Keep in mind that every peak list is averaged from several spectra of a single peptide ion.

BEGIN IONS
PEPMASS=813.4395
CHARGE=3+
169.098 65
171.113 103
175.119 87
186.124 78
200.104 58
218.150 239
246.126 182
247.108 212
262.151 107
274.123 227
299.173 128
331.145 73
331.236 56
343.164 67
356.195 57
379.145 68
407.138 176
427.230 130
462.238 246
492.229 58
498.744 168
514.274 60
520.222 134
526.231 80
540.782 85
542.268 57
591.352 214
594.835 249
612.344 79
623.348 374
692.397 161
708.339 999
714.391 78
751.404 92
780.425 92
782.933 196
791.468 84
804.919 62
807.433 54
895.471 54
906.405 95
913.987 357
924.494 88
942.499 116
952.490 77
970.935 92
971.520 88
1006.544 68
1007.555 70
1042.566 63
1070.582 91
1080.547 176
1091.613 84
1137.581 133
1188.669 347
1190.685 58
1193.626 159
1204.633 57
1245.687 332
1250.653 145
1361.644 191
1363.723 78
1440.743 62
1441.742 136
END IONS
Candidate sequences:
  VAQGAK[Carbamidomethyl]PGEGGQLPGDKVTPYIAK, probability 60%
  VAQGAKPGEGGQLPGDK[Carbamidomethyl]VTPYIAK, probability 20%
  VAQGAKPGEGGQLPGD[Carbamidomethyl]KVTPYIAK, probability 10%
Organism: Escherichia coli
Matched peaks for the leading candidate: 171.113 -> b(2), 218.150 -> y(2), 299.173 -> b(3), 331.236 -> y(3), 356.195 -> b(4), 427.230 -> b(5), 526.231 -> internal PGEGGQ, 591.352 -> y(5), 594.835 -> y(11)++, 612.344 -> b(6), 692.397 -> y(6), 780.425 -> y(23)+++, 791.468 -> y(7), 807.433 -> precursor-H2O+++, 895.471 -> b(9), 913.987 -> y(18)++, 924.494 -> b(19)++, 952.490 -> b(10), 1006.544 -> y(19)++, 1070.582 -> y(21)++, 1091.613 -> y(10), 1137.581 -> b(12), 1188.669 -> y(11), 1250.653 -> b(13)

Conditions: The specimen is from Escherichia coli. Frag. method: HCD.